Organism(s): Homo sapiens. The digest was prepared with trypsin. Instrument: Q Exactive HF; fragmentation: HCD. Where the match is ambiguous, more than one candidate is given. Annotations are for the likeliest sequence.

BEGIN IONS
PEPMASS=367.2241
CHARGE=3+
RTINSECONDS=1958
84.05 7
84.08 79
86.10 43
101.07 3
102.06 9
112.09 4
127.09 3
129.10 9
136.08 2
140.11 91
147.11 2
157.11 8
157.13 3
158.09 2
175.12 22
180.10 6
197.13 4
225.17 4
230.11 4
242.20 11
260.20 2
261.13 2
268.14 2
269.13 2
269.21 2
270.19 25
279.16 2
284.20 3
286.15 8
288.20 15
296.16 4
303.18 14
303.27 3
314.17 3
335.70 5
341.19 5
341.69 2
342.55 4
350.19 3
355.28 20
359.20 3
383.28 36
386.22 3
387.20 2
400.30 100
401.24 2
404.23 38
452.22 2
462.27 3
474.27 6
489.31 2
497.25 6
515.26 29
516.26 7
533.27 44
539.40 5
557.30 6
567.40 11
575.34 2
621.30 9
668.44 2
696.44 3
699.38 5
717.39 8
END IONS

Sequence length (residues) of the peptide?
Length: 8 residues.

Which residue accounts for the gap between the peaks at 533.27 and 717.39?
A difference of 184.12 is observed; it matches lysine (K) with propionylation, residue mass 184.12.

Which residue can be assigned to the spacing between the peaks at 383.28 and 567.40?
The gap comes to 184.12. The residue that fits is lysine (K) with propionylation, residue mass 184.12.

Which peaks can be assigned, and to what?
mz,ion
175.12,y1
303.18,y2
404.23,y3
533.27,y4
717.39,y5
359.20,y5^2
270.19,b2
383.28,b3
567.40,b4
284.20,b4^2
696.44,b5
157.11,y1-H2O
158.09,y1-NH3
286.15,y2-NH3
386.22,y3-H2O
387.20,y3-NH3
515.26,y4-H2O
699.38,y5-H2O
350.19,y5-H2O^2
127.09,b2-NH3^2
242.20,a2
355.28,a3
539.40,a4
668.44,a5
230.11,internal TQ
296.16,internal K[+56.0262]E-H2O
314.17,internal K[+56.0262]E
84.05,imm. E-H2O
86.10,imm. L/I
101.07,imm. Q
102.06,imm. E
112.09,imm. R-NH3

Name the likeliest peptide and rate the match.
RIIK[+56.0262]ETQR
Estimated probability: 0.90
Other contenders: n/a

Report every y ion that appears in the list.
y1, y2, y3, y4 and y5.

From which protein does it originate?
Ubiquitin-conjugating enzyme E2 N (UBE2N, P61088), residues 7 to 14; number of other genes with the same peptide: 1.

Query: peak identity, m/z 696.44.
Peak at m/z 696.44, assigned b5: the first 5 residues (RIIKE), charge 1+.